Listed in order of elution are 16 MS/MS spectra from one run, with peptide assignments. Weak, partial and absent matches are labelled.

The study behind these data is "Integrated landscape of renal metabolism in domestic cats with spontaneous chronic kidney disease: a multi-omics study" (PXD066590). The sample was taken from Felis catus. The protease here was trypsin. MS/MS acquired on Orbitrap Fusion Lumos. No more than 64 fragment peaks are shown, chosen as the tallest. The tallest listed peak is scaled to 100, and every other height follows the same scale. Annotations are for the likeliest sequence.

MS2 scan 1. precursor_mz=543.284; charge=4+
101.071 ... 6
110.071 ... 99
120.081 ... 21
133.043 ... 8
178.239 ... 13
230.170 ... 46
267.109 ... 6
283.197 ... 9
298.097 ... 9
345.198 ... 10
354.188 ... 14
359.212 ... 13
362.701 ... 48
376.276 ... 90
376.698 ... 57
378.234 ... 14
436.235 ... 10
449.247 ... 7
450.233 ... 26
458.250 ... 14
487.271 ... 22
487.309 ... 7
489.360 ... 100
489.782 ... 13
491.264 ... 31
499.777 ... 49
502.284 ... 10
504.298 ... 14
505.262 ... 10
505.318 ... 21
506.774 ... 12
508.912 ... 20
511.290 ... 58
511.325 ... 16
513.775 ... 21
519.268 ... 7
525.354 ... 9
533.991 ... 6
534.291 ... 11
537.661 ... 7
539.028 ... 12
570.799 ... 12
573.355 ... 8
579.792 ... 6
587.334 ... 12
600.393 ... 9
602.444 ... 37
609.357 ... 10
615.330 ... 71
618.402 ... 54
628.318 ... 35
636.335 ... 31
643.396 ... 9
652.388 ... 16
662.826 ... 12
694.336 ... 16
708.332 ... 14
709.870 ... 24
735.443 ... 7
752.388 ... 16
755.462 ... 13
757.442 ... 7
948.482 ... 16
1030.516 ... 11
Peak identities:
376.276: y1
489.360: y2
618.402: y3
755.462: y4
378.234: y4++
458.250: y5++
1030.516: y6
579.792: y7++
636.335: y8++
709.870: y9++
519.268: y10+++
359.212: b1
487.271: b2
615.330: b3
752.388: b4
376.698: b4++
450.233: b5++
506.774: b6++
570.799: b7++
628.318: b8++
708.332: b9++
600.393: y3-H2O
449.247: y5-H2O++
587.334: a3
539.028: precursor-NH3++++
267.109: int HE
298.097: int C[Carbamidomethyl]H
101.071: Imm-Q
110.071: Imm-H
120.081: Imm-F
133.043: Imm-C(cam)
230.170: whole tag
Best candidate: [TMT6plex]-EQQHFLQDC[Carbamidomethyl]HELK[TMT6plex]
Confidence: near certain
PTMs: a TMT 6/10/11-plex tag on the N-terminus, carbamidomethylation on C9 and a TMT 6/10/11-plex tag on K13; Monoisotopic mass: 2169.1043 Da; Intensity explained: 62%; Cleavages seen: 12 of 12

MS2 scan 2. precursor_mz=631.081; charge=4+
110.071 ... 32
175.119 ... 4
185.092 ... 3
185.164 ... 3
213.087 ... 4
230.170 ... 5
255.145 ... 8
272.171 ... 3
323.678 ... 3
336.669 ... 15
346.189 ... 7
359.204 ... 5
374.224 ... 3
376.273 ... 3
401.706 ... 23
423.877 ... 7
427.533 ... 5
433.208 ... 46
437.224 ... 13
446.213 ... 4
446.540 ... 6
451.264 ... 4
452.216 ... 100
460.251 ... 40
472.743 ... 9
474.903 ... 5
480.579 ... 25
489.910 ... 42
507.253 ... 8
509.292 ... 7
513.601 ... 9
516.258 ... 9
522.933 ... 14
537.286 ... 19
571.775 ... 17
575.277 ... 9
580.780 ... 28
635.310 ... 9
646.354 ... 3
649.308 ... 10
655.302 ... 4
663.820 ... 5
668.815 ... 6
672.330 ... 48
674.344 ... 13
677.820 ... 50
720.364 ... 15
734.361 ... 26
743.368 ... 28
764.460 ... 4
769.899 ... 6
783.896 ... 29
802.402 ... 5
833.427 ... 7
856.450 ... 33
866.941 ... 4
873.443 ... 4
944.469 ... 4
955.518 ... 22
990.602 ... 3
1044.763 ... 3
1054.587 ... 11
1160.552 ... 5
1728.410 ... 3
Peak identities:
175.119: y1
272.171: y2
359.204: y3
460.251: y4
575.277: y5
672.330: y6
336.669: y6++
743.368: y7
856.450: y8
955.518: y9
1054.587: y10
374.224: b2
537.286: b3
674.344: b4
802.402: b5
401.706: b5++
873.443: b6
437.224: b6++
944.469: b7
472.743: b7++
516.258: b8++
1160.552: b9
580.780: b9++
649.308: b10++
433.208: b10+++
677.820: b11++
452.216: b11+++
734.361: b12++
489.910: b12+++
783.896: b13++
522.933: b13+++
833.427: b14++
255.145: y2-NH3
655.302: y6-NH3
507.253: b8-H2O++
571.775: b9-H2O++
668.815: b11-H2O++
509.292: a3
646.354: a4
185.092: int SP
213.087: int PD
110.071: Imm-H
230.170: whole tag
Best candidate: [TMT6plex]-SGYHQAASEHGLVVIAPDTSPR
Confidence: near certain
PTMs: a TMT 6/10/11-plex tag on the N-terminus; Monoisotopic mass: 2520.2924 Da; Intensity explained: 85%; Cleavages seen: 20 of 21

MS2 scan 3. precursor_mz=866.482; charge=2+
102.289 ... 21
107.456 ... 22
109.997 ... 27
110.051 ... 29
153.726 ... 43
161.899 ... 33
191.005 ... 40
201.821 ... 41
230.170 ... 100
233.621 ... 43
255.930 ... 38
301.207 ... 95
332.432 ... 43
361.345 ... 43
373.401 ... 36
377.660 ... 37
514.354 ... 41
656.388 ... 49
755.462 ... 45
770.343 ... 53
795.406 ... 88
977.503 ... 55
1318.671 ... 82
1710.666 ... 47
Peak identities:
977.503: y9
1318.671: y13
301.207: b1
656.388: b5
755.462: b6
230.170: whole tag
Best candidate: [TMT6plex]-ALGANVASTTNQSLR
Confidence: very likely
PTMs: a TMT 6/10/11-plex tag on the N-terminus; Monoisotopic mass: 1730.9478 Da; Intensity explained: 37%; Cleavages seen: 4 of 14

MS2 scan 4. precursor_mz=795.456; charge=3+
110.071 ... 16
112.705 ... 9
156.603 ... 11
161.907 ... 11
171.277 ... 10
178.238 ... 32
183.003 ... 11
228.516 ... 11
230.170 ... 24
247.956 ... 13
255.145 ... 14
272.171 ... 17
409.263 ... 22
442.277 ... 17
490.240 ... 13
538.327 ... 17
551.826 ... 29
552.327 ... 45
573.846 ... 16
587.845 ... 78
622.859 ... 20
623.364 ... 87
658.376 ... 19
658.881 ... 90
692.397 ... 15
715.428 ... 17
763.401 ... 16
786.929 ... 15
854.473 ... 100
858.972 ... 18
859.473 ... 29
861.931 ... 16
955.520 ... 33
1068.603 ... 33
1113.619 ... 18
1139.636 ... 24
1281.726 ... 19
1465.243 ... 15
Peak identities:
272.171: y2
442.277: y4
854.473: y8
955.520: y9
1068.603: y10
1139.636: y11
1281.726: y13
409.263: b3++
552.327: b6++
587.845: b7++
623.364: b8++
658.881: b9++
715.428: b10++
255.145: y2-NH3
230.170: whole tag
Best candidate: [TMT6plex]-K[TMT6plex]TEASQAAALTPVSEAVPR
Confidence: near certain
PTMs: a TMT 6/10/11-plex tag on the N-terminus and a TMT 6/10/11-plex tag on K1; Monoisotopic mass: 2383.3477 Da; Intensity explained: 62%; Cleavages seen: 9 of 18

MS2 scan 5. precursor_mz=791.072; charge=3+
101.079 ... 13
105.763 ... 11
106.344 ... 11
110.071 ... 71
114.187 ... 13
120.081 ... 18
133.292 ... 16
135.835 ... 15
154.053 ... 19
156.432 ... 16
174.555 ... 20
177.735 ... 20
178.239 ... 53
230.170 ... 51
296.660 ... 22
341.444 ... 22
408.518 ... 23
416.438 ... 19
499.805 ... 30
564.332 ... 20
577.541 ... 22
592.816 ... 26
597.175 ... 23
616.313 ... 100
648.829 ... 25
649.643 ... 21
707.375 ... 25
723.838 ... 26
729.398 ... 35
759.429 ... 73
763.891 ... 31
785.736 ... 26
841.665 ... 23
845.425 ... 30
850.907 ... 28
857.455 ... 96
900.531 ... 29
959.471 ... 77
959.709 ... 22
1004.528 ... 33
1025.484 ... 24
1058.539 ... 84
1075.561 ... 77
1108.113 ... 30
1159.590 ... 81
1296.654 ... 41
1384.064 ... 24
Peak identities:
845.425: y8
959.471: y9
1058.539: y10
1159.590: y11
1296.654: y12
648.829: y12++
616.313: b4
729.398: b5
857.455: b6
1004.528: b7
1075.561: b8
763.891: b12++
110.071: Imm-H
120.081: Imm-F
230.170: whole tag
Best candidate: [TMT6plex]-EAGELQFAHTVNATAC[Carbamidomethyl]AVPR
Confidence: very likely
PTMs: a TMT 6/10/11-plex tag on the N-terminus and carbamidomethylation on C16; Monoisotopic mass: 2370.1953 Da; Intensity explained: 53%; Cleavages seen: 9 of 19

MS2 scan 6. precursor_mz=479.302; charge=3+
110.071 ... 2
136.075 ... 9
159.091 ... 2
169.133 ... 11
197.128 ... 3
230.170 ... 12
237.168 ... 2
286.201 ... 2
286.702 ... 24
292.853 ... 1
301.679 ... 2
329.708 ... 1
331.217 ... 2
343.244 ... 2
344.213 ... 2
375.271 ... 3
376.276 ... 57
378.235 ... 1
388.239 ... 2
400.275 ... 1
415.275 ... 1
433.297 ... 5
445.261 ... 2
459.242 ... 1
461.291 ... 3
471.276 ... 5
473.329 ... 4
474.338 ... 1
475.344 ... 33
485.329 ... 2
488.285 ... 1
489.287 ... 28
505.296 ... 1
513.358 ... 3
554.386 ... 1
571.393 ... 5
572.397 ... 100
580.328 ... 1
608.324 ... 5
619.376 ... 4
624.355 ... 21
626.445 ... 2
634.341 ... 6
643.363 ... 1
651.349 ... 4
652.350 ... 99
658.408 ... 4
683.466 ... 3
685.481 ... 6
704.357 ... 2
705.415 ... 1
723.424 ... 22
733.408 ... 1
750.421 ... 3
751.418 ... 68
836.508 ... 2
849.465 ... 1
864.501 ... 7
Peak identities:
376.276: y1
475.344: y2
572.397: y3
286.702: y3++
685.481: y4
343.244: y4++
331.217: b1
388.239: b2
489.287: b3
652.350: b4
751.418: b5
864.501: b6
554.386: y3-H2O
471.276: b3-H2O
634.341: b4-H2O
733.408: b5-H2O
461.291: a3
624.355: a4
723.424: a5
836.508: a6
169.133: int PV-CO
197.128: int PV
136.075: Imm-Y
230.170: whole tag
Best candidate: [TMT6plex]-TGTYVLPVK[TMT6plex]
Confidence: near certain
PTMs: a TMT 6/10/11-plex tag on the N-terminus and a TMT 6/10/11-plex tag on K9; Monoisotopic mass: 1434.8852 Da; Intensity explained: 87%; Cleavages seen: 8 of 8
Another precursor seems to contribute: [TMT6plex]-AVLLGPPGAGK[TMT6plex] (3+, m/z 479.98): b2 400.275, y2 433.297, b3 513.358, b4 626.445, y5 658.408, b5 683.466

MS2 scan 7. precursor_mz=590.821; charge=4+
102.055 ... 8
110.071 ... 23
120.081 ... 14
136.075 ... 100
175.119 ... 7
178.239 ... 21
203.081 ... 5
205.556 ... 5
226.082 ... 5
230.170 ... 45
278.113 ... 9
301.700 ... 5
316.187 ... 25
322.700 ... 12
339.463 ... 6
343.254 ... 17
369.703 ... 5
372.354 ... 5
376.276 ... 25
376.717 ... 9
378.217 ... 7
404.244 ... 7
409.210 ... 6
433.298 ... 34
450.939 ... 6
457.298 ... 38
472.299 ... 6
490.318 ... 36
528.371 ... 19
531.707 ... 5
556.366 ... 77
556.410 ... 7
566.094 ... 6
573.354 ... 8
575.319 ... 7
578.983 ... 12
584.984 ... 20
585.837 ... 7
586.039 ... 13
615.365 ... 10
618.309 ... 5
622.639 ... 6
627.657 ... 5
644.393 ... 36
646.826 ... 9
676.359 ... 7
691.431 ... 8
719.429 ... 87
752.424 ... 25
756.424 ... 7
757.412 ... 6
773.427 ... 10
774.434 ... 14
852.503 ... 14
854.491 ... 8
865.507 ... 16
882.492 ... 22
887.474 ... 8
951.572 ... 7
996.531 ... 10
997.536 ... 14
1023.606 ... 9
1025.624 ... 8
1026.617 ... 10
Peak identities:
175.119: y1
575.319: y5
676.359: y6
585.837: y8++
757.412: y11++
343.254: b1
472.299: b2
774.434: b9++
102.055: Imm-E
110.071: Imm-H
120.081: Imm-F
230.170: whole tag
Best candidate: [TMT6plex]-LENNFDDIK[TMT6plex]HTTLGER
Confidence: very likely
PTMs: a TMT 6/10/11-plex tag on the N-terminus and a TMT 6/10/11-plex tag on K9; Monoisotopic mass: 2359.2538 Da; Intensity explained: 16%; Cleavages seen: 8 of 15

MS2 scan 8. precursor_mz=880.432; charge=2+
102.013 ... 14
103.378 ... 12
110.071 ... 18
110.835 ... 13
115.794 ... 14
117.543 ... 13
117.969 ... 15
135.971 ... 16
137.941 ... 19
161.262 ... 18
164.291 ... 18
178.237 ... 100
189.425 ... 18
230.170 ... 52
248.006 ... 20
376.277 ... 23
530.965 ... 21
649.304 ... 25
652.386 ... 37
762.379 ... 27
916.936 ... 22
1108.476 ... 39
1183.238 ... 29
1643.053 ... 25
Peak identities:
376.277: y1
652.386: y3
649.304: b3
762.379: b4
1108.476: b7
230.170: whole tag
Best candidate: [TMT6plex]-QMC[Carbamidomethyl]IC[Carbamidomethyl]ADFEK[TMT6plex]
Confidence: very likely
PTMs: a TMT 6/10/11-plex tag on the N-terminus, carbamidomethylation on C3, carbamidomethylation on C5 and a TMT 6/10/11-plex tag on K10; Monoisotopic mass: 1758.8509 Da; Intensity explained: 33%; Cleavages seen: 4 of 9

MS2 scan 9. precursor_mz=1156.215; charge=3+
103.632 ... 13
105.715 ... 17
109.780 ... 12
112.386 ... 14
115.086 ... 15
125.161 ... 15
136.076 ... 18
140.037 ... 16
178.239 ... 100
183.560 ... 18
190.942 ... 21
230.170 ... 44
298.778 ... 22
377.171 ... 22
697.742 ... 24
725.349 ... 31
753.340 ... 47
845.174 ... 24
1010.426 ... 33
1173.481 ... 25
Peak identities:
753.340: b4
1010.426: b6
1173.481: b7
725.349: a4
136.076: Imm-Y
230.170: whole tag
Best candidate: [TMT6plex]-AYC[Carbamidomethyl]EPC[Carbamidomethyl]YINTLEQC[Carbamidomethyl]SVC[Carbamidomethyl]SK[TMT6plex]PIMER
Confidence: toss-up

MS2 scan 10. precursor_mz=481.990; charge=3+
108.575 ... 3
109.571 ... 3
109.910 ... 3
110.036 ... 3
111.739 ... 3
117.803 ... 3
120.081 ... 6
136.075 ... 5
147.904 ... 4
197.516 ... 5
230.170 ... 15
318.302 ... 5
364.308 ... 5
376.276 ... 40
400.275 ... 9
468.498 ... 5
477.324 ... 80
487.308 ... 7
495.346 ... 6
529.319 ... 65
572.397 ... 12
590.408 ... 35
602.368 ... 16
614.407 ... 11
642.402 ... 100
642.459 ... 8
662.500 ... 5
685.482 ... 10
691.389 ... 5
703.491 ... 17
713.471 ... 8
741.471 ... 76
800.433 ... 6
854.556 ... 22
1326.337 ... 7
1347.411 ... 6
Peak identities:
376.276: y1
477.324: y2
590.408: y3
703.491: y4
400.275: b2
529.319: b3
642.402: b4
741.471: b5
854.556: b6
572.397: y3-H2O
685.482: y4-H2O
614.407: a4
230.170: whole tag
Best candidate: [TMT6plex]-AVELVLLTK[TMT6plex]
Confidence: near certain
PTMs: a TMT 6/10/11-plex tag on the N-terminus and a TMT 6/10/11-plex tag on K9; Monoisotopic mass: 1442.9478 Da; Intensity explained: 80%; Cleavages seen: 7 of 8

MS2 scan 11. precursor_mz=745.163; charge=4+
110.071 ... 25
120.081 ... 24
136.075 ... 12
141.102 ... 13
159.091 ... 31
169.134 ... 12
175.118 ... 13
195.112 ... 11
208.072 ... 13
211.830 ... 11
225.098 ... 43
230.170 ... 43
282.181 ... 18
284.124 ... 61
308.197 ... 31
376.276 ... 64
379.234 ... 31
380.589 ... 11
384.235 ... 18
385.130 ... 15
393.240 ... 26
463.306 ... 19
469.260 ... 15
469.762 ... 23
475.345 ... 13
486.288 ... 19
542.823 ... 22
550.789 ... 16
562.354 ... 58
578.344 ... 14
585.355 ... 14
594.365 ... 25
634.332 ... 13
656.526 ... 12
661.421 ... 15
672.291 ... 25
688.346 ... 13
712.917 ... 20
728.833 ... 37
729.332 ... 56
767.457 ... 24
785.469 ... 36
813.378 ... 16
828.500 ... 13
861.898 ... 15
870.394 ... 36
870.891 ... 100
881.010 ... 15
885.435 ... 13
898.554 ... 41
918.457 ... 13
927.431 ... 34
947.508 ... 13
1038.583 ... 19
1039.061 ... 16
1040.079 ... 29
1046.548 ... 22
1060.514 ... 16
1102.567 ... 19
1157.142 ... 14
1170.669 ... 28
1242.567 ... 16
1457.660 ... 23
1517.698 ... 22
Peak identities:
376.276: y1
562.354: y2
661.421: y3
1170.669: y8
947.508: y17++
486.288: b3
585.355: b4
785.469: b6
898.554: b7
1102.567: b21++
469.260: b3-NH3
767.457: b6-H2O
110.071: Imm-H
159.091: Imm-W
230.170: whole tag
Best candidate: [TMT6plex]-AGQVVTIWAAGAGATHSPPSDLVWK[TMT6plex]
Confidence: very likely
PTMs: a TMT 6/10/11-plex tag on the N-terminus and a TMT 6/10/11-plex tag on K25; Monoisotopic mass: 2976.6227 Da; Intensity explained: 29%; Cleavages seen: 10 of 24

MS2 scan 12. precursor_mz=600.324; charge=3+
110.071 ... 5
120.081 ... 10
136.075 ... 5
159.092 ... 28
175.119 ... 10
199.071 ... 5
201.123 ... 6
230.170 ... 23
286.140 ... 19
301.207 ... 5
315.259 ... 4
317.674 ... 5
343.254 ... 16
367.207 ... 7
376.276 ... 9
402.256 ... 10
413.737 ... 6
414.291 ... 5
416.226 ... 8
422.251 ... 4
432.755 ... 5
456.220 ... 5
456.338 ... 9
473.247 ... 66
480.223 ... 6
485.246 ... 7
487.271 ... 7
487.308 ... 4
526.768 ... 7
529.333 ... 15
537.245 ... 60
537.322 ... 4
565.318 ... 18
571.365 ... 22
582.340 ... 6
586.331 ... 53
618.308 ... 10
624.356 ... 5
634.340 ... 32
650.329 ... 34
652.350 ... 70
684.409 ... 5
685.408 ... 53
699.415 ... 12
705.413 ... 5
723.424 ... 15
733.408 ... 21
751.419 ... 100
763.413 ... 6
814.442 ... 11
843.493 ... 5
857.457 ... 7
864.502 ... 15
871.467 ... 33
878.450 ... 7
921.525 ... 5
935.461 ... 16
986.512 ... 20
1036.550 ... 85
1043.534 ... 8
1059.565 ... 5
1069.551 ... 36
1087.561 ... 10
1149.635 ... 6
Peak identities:
175.119: y1
480.223: y4
537.245: y5
650.329: y6
763.413: y7
935.461: y9
301.207: b1
402.256: b2
565.318: b3
652.350: b4
751.419: b5
864.502: b6
921.525: b7
1036.550: b8
1149.635: b9
416.226: y4-CH4SO
473.247: y5-CH4SO
586.331: y6-CH4SO
699.415: y7-CH4SO
814.442: y8-CH4SO
871.467: y9-CH4SO
634.340: b4-H2O
733.408: b5-H2O
537.322: a3
624.356: a4
723.424: a5
286.140: int LGD
136.075: Imm-Y
230.170: whole tag
Best candidate: [TMT6plex]-ATYSVLGDILGSAM[Oxidation]R
Confidence: near certain
PTMs: a TMT 6/10/11-plex tag on the N-terminus and oxidation on M14; Monoisotopic mass: 1797.9498 Da; Intensity explained: 67%; Cleavages seen: 12 of 14

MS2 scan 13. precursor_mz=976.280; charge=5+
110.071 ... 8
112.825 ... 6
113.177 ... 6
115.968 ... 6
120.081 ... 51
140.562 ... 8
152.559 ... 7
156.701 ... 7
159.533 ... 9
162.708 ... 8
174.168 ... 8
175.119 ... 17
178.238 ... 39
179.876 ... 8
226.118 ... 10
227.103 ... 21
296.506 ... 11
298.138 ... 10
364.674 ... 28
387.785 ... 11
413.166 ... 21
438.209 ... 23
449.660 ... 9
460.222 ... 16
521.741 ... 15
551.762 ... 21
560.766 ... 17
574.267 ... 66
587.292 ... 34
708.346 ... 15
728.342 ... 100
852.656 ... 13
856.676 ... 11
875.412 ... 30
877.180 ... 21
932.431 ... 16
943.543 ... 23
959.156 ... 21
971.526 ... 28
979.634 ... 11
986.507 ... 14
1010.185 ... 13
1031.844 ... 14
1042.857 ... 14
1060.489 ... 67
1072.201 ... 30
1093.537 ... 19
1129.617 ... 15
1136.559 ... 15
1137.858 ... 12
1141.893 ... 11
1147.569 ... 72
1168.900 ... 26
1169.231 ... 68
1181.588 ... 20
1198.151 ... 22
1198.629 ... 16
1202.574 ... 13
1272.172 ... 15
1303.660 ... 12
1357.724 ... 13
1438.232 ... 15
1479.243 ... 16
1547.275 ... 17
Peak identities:
175.119: y1
943.543: y13++
1129.617: y16++
1198.151: y17++
1357.724: y20++
1093.537: y25+++
1136.559: y26+++
1168.900: y27+++
1202.574: y28+++
460.222: b2
574.267: b3
728.342: b5
875.412: b6
932.431: b7
1060.489: b8
298.138: int PEA
413.166: int PEAD
110.071: Imm-H
120.081: Imm-F
1169.231: y27+++ M+1
Best candidate: [TMT6plex]-DDNPGFGQLVTPEADAM[Oxidation]C[Carbamidomethyl]TAFHENEQRFLGK[TMT6plex]YLYEIAR
Confidence: very likely
PTMs: a TMT 6/10/11-plex tag on the N-terminus, oxidation on M17, carbamidomethylation on C18 and a TMT 6/10/11-plex tag on K31; Monoisotopic mass: 4876.3631 Da; Intensity explained: 46%; Cleavages seen: 15 of 37

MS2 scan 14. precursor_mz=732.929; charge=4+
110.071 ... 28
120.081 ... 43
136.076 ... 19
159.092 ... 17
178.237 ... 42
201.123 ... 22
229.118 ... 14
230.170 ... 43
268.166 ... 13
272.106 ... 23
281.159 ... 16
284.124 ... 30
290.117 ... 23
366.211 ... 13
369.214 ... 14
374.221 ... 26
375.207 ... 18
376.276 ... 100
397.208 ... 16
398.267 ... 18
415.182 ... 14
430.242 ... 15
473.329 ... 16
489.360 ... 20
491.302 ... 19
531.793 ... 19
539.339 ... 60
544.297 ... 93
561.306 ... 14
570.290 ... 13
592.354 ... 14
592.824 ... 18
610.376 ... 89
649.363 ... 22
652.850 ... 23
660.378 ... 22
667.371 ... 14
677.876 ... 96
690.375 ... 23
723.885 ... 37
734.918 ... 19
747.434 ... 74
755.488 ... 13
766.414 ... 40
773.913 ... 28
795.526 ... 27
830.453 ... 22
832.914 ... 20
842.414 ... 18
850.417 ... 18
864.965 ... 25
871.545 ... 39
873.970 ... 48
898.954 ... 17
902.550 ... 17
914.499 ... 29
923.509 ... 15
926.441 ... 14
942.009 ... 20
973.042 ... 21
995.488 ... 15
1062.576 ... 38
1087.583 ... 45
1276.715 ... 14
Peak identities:
376.276: y1
489.360: y2
871.545: y6
652.850: b7++
773.913: b9++
830.453: b10++
873.970: b11++
923.509: b12++
973.042: b13++
864.965: b11-H2O++
914.499: b12-H2O++
268.166: int LPG
230.170: whole tag
Best candidate: [TMT6plex]-ENMIDK[TMT6plex]DIELSVVLPGDIIK[TMT6plex]
Confidence: very likely
PTMs: a TMT 6/10/11-plex tag on the N-terminus, a TMT 6/10/11-plex tag on K6 and a TMT 6/10/11-plex tag on K20; Monoisotopic mass: 2927.6862 Da; Intensity explained: 23%; Cleavages seen: 9 of 19

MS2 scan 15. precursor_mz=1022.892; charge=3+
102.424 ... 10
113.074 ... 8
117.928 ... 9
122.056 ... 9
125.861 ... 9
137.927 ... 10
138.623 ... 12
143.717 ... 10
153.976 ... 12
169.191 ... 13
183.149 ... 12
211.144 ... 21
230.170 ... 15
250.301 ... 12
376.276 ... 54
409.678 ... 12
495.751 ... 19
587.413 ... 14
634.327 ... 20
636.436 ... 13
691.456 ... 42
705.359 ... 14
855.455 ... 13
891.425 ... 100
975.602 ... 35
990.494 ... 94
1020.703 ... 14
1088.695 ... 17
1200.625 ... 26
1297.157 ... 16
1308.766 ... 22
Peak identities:
376.276: y1
691.456: y4
975.602: y7
1088.695: y8
1308.766: y10
634.327: b3
705.359: b4
891.425: b6
990.494: b7
1200.625: b9
183.149: int PL-CO
211.144: int PL
230.170: whole tag
Best candidate: [TMT6plex]-MC[Carbamidomethyl]LAADVPLIESGTAGYLGQVTTIK[TMT6plex]
Confidence: very likely
PTMs: a TMT 6/10/11-plex tag on the N-terminus, carbamidomethylation on C2 and a TMT 6/10/11-plex tag on K25; Monoisotopic mass: 3065.6547 Da; Intensity explained: 69%; Cleavages seen: 10 of 24

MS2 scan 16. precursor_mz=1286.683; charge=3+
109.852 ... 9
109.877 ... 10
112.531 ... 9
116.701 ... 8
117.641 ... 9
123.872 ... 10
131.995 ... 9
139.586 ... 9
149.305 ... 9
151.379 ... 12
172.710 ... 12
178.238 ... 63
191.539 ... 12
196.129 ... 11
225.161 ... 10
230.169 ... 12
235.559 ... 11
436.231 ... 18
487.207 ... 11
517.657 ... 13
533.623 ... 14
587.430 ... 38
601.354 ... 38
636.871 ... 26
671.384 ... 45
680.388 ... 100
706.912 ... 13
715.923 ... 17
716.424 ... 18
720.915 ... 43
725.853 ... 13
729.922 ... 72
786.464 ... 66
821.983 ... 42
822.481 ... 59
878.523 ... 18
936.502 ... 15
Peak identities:
436.231: y3
587.430: b1
601.354: b7++
636.871: b8++
680.388: b9++
729.922: b10++
786.464: b11++
821.983: b12++
878.523: b13++
671.384: b9-H2O++
720.915: b10-H2O++
230.169: whole tag
822.481: b12++ M+1
Best candidate: [TMT6plex]-K[TMT6plex]PPTFGDASVIALELLNSGYEFDEGSIIFNR
Confidence: very likely
PTMs: a TMT 6/10/11-plex tag on the N-terminus and a TMT 6/10/11-plex tag on K1; Monoisotopic mass: 3857.0293 Da; Intensity explained: 64%; Cleavages seen: 9 of 30